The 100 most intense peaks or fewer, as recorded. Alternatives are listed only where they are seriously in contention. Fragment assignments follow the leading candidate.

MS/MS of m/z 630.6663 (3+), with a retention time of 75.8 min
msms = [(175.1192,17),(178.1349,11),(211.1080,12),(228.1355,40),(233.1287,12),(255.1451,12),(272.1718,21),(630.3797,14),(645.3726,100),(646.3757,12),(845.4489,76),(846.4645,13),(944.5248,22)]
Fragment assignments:
y1: 175.1192
b2-NH3: 211.1080
b2: 228.1355
y2-NH3: 255.1451
y2: 272.1718
y5: 645.3726
y5 M+1: 646.3757
y7: 845.4489
y8: 944.5248
Sequence: VQSAISMTQVAEPYIPR
Confidence: fairly high, 90%
Modified residues: none
Formula: C83H136N22O26S
Mass error: +2.8 ppm
Backbone bonds with an ion: 6 of 16
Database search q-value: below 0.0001
Observed mass: 1888.977 Da
Order taken from the database: V1-Q2, S3-Q9, A11-E12, P13-I15

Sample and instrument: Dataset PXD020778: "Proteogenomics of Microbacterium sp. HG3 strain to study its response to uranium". Organism(s): Microbacterium sp. The sample: strain: HG3. Protein digestion was performed with trypsin. The experiment used Q Exactive HF as its mass spectrometer.